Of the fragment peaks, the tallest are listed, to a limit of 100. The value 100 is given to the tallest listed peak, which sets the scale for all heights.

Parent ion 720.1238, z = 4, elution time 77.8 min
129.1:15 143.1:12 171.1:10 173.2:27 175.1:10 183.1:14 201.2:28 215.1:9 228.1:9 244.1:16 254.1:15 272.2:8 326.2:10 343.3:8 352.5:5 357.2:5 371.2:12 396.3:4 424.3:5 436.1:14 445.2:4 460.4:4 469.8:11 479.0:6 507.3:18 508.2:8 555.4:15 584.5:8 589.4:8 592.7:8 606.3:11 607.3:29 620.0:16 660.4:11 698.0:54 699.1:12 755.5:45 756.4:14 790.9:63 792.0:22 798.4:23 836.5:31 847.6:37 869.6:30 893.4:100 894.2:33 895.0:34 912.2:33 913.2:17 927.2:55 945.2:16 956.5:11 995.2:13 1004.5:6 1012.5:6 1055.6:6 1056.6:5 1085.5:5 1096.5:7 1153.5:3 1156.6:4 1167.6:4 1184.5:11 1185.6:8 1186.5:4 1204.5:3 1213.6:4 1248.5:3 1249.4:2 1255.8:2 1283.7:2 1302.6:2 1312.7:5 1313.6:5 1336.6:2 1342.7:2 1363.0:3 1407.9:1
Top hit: VTAVDAK(ac)GATVELADGVEGYLRASEASR
Confidence: very weak
Precursor neutral mass: 2876.466 Da
Peak annotations: 175.1 [y1 +R]; 555.4 [y10++]; 698.0 [y13++ +GVE]; 755.5 [y14++ +D]; 790.9 [y15++ +A]; 847.6 [y16++ +L]; 912.2 [y17++ +E]; 798.4 [y23+++]; 836.5 [y24+++ +D]; 869.6 [y25+++ +V]; 893.4 [y26+++ +A]; 927.2 [y27+++ +T]; 201.2 [b2 +VT]; 272.2 [b3 +A]; 371.2 [b4 +V]; 956.5 [b10]; 479.0 [b10++]; 1055.6 [b11 +V]; 1184.5 [b12 +E]; 592.7 [b12++]; 995.2 [b20++]; 183.1 [b2-H2O]; 254.1 [b3-H2O]; 1167.6 [b12-NH3]; 173.2 [a2]; 343.3 [a4]; 244.1 [a3 or y2-H2O]; 620.0 [y11++ or y6]; 1056.6 [b11 iso1]; 1185.6 [b12 iso1]

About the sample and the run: Protein digestion was performed with trypsin. MS instrument: Orbitrap Fusion | fragmentation: HCD. Fragment tolerance: 0.5 m/z.